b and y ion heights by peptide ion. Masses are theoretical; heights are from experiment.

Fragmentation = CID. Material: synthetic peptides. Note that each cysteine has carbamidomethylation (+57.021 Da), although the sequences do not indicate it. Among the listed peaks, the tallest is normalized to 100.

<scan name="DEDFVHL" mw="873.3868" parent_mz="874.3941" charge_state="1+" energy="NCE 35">
<peak_mz>269.1608 360.1038 368.2292 507.1722 515.2977 606.2406 630.3246 743.2995 759.3672</peak_mz>
<y>21 4 8 10 9 16 16 100 26</y>
<assignment>"y2" "b3" "y3" "b4" "y4" "b5" "y5" "b6" "y6"</assignment>
</scan>

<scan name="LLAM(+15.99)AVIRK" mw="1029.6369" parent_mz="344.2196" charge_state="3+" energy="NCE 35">
<peak_mz>147.1128 227.1754 367.2231 402.7416 416.2980 459.2837</peak_mz>
<y>1 11 1 100 2 50</y>
<assignment>"y1" "b2" "y6(2+)" "y7(2+)" "y3" "y8(2+)"</assignment>
</scan>

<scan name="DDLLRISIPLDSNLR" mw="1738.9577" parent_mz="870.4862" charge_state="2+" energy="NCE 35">
<peak_mz>344.1452 489.2780 604.3049 613.3304 626.3508 642.3751 698.9172 726.4145 755.4592 813.4465 814.4418 926.5306 927.5258 1014.5579 1023.5833 1127.6418 1136.6674 1251.6943 1452.7693 1565.8534</peak_mz>
<y>2 51 1 4 2 2 3 2 100 75 34 10 10 9 1 9 6 45 1 2</y>
<assignment>"b3" "y4" "y5" "b5" "b11(2+)" "y11(2+)" "y12(2+)" "b6" "y13(2+)" "b7" "y7" "b8" "y8" "y9" "b9" "y10" "b10" "b11" "b13" "b14"</assignment>
</scan>

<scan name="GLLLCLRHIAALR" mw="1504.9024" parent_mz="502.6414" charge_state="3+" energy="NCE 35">
<peak_mz>171.1128 175.1190 284.1969 340.7137 359.2401 397.2809 413.7520 418.7643 430.2773 475.3063 482.2815 538.8235 543.3613 555.3217 557.3116 574.3420 609.8606 611.8637 666.4026 668.4057 670.3956 680.4202 826.4968 963.5557</peak_mz>
<y>4 1 9 4 3 3 2 7 23 14 21 13 8 52 1 3 2 94 2 100 2 7 3 3</y>
<assignment>"b2" "y1" "b3" "y6(2+)" "y3" "b4" "b7(2+)" "y7(2+)" "y4" "y8(2+)" "b8(2+)" "b9(2+)" "y5" "y9(2+)" "b5" "b10(2+)" "b11(2+)" "y10(2+)" "b12(2+)" "y11(2+)" "b6" "y6" "b7" "b8"</assignment>
</scan>

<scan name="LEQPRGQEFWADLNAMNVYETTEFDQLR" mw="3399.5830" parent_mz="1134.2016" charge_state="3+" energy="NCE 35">
<peak_mz>416.2616 531.2885 624.3464 636.3120 671.8306 678.3569 729.3441 757.8597 785.8860 807.3995 809.4265 823.3799 842.9075 858.8985 878.4261 908.4472 915.9200 938.4690 943.9464 972.4620 1000.9678 1009.4949 1029.9755 1050.5020 1065.4940 1085.5375 1138.5375 1158.5337 1196.5549 1232.0679 1247.0789 1271.6167 1296.5892 1297.6027 1301.6008 1342.6538 1360.6185 1362.1239 1389.1293 1400.6692 1435.6582 1457.6808 1467.1798 1493.1716 1514.7122 1515.7062 1557.2009 1570.7649 1579.7355 1613.7429 1645.7527 1684.8077 1716.7898 1755.8448 1830.8326 1886.8854</peak_mz>
<y>9 12 1 2 2 24 5 2 4 23 5 3 4 2 23 29 2 9 17 9 19 42 4 93 4 12 3 3 8 3 13 12 1 10 100 9 1 15 2 19 12 9 1 7 25 27 5 8 2 7 10 4 6 4 5 2</y>
<assignment>"y3" "y4" "b5" "b10(2+)" "b11(2+)" "y5" "b12(2+)" "y12(2+)" "b13(2+)" "y6" "b7" "y13(2+)" "b14(2+)" "y14(2+)" "b15(2+)" "y7" "y15(2+)" "b8" "b16(2+)" "y16(2+)" "b17(2+)" "y8" "y17(2+)" "b18(2+)" "y18(2+)" "b9" "y9" "y19(2+)" "b20(2+)" "y20(2+)" "b21(2+)" "b10" "y21(2+)" "b22(2+)" "y10" "b11" "y22(2+)" "b23(2+)" "y23(2+)" "y11" "b24(2+)" "b12" "y24(2+)" "b25(2+)" "y12" "y25(2+)" "b26(2+)" "b13" "y26(2+)" "b27(2+)" "y13" "b14" "y14" "b15" "y15" "b16"</assignment>
</scan>

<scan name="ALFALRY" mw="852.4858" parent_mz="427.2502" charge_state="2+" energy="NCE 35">
<peak_mz>182.0812 185.1284 332.1969 335.1896 336.7132 338.1823 391.7316 403.2340 451.2664 516.3181 522.3035 669.3719 672.4191</peak_mz>
<y>20 31 15 32 10 8 3 15 21 5 28 100 38</y>
<assignment>"y1" "b2" "b3" "y5(2+)" "b6(2+)" "y2" "y6(2+)" "b4" "y3" "b5" "y4" "y5" "b6"</assignment>
</scan>

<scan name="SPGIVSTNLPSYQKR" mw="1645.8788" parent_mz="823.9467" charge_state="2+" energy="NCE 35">
<peak_mz>242.1135 303.2139 355.1976 431.2725 454.2660 503.2774 541.2980 553.8013 594.3358 597.3173 642.3457 646.8515 681.3679 703.3936 731.9042 736.8908 756.3887 778.4206 780.4307 869.4727 891.5047 966.5255 1005.5476 1053.5575 1106.5953 1193.6273 1216.6208 1292.6957 1344.6794 1405.7798 1462.8013 1472.7744</peak_mz>
<y>3 2 9 4 12 4 2 1 4 7 3 13 6 10 38 1 4 100 12 17 24 2 25 4 23 66 2 43 2 2 3 5</y>
<assignment>"b3" "y2" "b4" "y3" "b5" "y8(2+)" "b6" "y9(2+)" "y4" "y10(2+)" "b7" "y11(2+)" "y5" "y12(2+)" "y13(2+)" "b14(2+)" "b8" "y6" "y14(2+)" "b9" "y7" "b10" "y8" "b11" "y9" "y10" "b12" "y11" "b13" "y12" "y13" "b14"</assignment>
</scan>